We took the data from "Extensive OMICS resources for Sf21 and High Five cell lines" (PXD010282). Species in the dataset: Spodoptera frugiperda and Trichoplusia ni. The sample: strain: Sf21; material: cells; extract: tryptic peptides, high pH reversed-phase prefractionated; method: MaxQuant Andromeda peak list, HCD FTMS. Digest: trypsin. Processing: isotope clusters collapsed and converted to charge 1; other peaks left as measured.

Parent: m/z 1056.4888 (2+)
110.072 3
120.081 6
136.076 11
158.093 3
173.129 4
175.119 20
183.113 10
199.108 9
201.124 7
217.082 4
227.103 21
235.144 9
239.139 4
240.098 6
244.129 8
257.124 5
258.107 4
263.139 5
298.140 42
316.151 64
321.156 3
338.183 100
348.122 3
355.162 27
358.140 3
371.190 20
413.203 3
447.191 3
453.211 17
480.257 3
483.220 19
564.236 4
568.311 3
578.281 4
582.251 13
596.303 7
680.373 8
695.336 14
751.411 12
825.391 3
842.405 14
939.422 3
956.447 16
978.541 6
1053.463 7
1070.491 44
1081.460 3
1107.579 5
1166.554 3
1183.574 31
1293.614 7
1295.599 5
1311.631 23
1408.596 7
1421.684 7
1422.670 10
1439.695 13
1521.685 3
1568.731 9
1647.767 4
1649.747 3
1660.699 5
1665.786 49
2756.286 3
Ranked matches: {"VTDMPEQQINNFLEDYR": "99%"}
Calculated monoisotopic mass: 2110.9630 Da | Mass error: +0.0 ppm | Share of listed intensity explained: 85% | Backbone bonds with an ion: 15 of 16 | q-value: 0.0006 | Order not shown by the fragments: V1-T2
Peak annotations:
110.072 3 none
120.081 6 immonium F
136.076 11 immonium Y
158.093 3 y1-NH3
173.129 4 a2
175.119 20 y1
183.113 10 b2-H2O
199.108 9 PE-CO internal
201.124 7 b2
217.082 4 TD internal
227.103 21 PE internal
235.144 9 none
239.139 4 none
240.098 6 EQ-H2O internal
244.129 8 none
257.124 5 QQ internal
258.107 4 EQ internal
263.139 5 none
298.140 42 b3-H2O
316.151 64 b3
321.156 3 y2-NH3
338.183 100 y2
348.122 3 TDM internal
355.162 27 PEQ internal
358.140 3 MPE internal
371.190 20 none
413.203 3 none
447.191 3 b4
453.211 17 y3
480.257 3 none
483.220 19 PEQQ internal
564.236 4 y4-H2O
568.311 3 none
578.281 4 none
582.251 13 y4
596.303 7 PEQQI internal
680.373 8 none
695.336 14 y5
751.411 12 none
825.391 3 none
842.405 14 y6
939.422 3 y7-NH3
956.447 16 y7
978.541 6 none
1053.463 7 y8-NH3
1070.491 44 y8
1081.460 3 none
1107.579 5 none
1166.554 3 y9-NH3
1183.574 31 y9
1293.614 7 y10-H2O
1295.599 5 none
1311.631 23 y10
1408.596 7 none
1421.684 7 y11-H2O
1422.670 10 y11-NH3
1439.695 13 y11
1521.685 3 none
1568.731 9 y12
1647.767 4 y13-H2O
1649.747 3 none
1660.699 5 none
1665.786 49 y13
2756.286 3 none